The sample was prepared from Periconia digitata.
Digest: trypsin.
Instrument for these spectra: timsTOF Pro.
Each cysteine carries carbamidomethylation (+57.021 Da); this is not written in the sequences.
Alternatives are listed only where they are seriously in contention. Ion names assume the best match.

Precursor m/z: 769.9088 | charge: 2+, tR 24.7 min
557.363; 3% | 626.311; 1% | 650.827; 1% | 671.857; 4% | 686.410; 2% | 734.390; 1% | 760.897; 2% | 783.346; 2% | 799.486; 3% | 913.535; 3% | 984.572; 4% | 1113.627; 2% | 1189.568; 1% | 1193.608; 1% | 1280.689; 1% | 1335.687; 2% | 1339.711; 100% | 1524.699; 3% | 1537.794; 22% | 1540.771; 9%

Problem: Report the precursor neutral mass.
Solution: 1537.803 Da. Working: subtract the proton mass 1.00728 from the m/z, then multiply by 2.

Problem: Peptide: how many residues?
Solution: Peptide length = 14 residues.

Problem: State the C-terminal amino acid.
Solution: K (lysine).

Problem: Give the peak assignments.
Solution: 557.363 [y5], 686.410 [y6], 734.390 [y13^2+], 760.897 [precursor-H2O^2+], 799.486 [y7], 913.535 [y8], 984.572 [y9], 1113.627 [y10], 1339.711 [y12]

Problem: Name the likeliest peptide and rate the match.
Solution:
* AQPEEANLEPTLVK, confident

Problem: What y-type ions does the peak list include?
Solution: y5, y6, y7, y8, y9, y10, y12 and y13.

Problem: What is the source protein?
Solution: Altered inheritance of mitochondria protein 21 (PDIGIT_LOCUS13739, A0A9W4USB4), residues 897 to 910.

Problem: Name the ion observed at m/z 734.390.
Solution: The peak at m/z 734.390 belongs to y13^2+, i.e. the last 13 residues (QPEEANLEPTLVK), charge 2+.

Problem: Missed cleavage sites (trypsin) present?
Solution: Missed sites: 0.